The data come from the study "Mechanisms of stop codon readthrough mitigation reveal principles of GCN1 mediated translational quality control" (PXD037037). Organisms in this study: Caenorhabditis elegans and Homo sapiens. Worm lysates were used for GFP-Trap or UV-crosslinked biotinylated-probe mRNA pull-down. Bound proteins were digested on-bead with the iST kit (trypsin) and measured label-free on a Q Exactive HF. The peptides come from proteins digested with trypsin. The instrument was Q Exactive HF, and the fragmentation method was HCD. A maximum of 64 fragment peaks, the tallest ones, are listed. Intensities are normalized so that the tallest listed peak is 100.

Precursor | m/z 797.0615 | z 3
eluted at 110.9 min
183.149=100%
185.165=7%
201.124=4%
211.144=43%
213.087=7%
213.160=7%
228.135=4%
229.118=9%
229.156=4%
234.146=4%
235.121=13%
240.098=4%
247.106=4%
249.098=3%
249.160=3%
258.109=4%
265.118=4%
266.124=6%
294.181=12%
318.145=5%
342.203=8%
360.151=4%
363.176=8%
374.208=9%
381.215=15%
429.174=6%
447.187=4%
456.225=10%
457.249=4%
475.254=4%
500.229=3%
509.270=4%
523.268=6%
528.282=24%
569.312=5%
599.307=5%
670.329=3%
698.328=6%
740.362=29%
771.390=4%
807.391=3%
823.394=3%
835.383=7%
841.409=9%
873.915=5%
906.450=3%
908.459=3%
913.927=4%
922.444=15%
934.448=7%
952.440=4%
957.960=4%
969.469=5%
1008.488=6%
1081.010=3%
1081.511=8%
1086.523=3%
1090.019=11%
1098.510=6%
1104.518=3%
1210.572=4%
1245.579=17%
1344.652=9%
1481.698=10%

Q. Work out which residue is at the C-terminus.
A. K = lysine.

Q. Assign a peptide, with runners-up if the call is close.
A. PIYTAPHQHVFEQTPDFSFK [firm, 99%]

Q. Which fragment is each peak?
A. 183.149 a2; 211.144 b2; 213.087 int(PD); 235.121 int(PH); 240.098 int(EQ-H2O); 247.106 int(YT-H2O); 258.109 int(EQ); 265.118 int(YT); 266.124 int(HQ); 294.181 y2; 363.176 int(PHQ); 374.208 b3; 381.215 y3; 447.187 int(PDFS); 457.249 b4-H2O; 475.254 b4; 523.268 b9++; 528.282 y4; 599.307 int(PHQHV); 740.362 y6; 823.394 y7-H2O; 841.409 y7; 873.915 y14++; 908.459 b8; 913.927 y15-NH3++; 922.444 y15++; 952.440 y8-NH3; 957.960 y16++; 969.469 y8; 1008.488 y17++; 1081.010 y18-H2O++; 1081.511 y18-NH3++; 1090.019 y18++; 1098.510 y9; 1245.579 y10; 1344.652 y11; 1481.698 y12

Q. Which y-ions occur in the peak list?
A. y2, y3, y4, y6, y7, y8, y9, y10, y11, y12, y14, y15, y16, y17 and y18.

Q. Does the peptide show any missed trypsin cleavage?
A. It has none.

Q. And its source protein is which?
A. Large ribosomal subunit protein mL52 (CELE_Y95D11A.1, Q9U1P7, Caenorhabditis elegans), residues 57 to 76.

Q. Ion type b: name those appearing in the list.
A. b2, b3, b4, b8 and b9.